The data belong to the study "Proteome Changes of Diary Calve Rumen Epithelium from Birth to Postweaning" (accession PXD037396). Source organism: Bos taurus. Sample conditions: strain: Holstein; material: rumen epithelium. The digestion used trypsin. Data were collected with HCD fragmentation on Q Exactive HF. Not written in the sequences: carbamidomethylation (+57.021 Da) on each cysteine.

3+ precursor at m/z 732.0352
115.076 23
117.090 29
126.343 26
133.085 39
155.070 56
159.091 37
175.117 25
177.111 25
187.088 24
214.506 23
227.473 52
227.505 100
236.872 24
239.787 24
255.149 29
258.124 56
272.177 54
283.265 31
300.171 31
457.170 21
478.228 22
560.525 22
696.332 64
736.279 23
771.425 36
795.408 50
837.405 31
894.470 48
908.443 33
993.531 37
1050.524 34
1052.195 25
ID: AWITNAWEASAVVVFASTDR [good, 90%]
Modifications: none; Formula: C100H148N26O30; Monoisotopic mass: 2193.0855 Da; Precursor error: -0.8 ppm; Intensity explained: 29%; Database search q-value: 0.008; Neutral mass: 2193.084 Da
Identified fragments:
ion	m/z
y1	175.117
y4	478.228
y6	696.332
y7	795.408
y8	894.470
y9	993.531
b2	258.124
immonium W	159.091